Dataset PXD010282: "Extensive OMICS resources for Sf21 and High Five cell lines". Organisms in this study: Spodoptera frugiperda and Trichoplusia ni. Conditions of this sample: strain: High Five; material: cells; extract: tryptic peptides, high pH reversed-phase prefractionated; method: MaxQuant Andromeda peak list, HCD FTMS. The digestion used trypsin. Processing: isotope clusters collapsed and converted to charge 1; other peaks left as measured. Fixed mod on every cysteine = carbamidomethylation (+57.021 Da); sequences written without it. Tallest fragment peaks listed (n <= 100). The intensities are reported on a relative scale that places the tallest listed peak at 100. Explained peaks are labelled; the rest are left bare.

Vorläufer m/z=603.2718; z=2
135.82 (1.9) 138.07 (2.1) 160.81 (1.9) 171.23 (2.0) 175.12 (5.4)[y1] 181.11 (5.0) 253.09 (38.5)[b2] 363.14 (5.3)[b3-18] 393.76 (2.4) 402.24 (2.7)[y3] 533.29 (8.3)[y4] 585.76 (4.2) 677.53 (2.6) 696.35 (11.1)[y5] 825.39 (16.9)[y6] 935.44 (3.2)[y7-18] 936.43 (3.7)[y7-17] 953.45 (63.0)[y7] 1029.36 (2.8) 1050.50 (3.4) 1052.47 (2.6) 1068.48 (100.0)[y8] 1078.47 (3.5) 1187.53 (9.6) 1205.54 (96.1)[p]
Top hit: HDQEYMQVR - confident
Calculated mass: 1204.5295 Da; Precursor error: -0.4 ppm; Bonds covered: 7 of 8; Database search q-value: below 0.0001; Protein's organism: Trichoplusia ni; Neutral mass: 1204.529 Da; Order not shown by the fragments: Q7-V8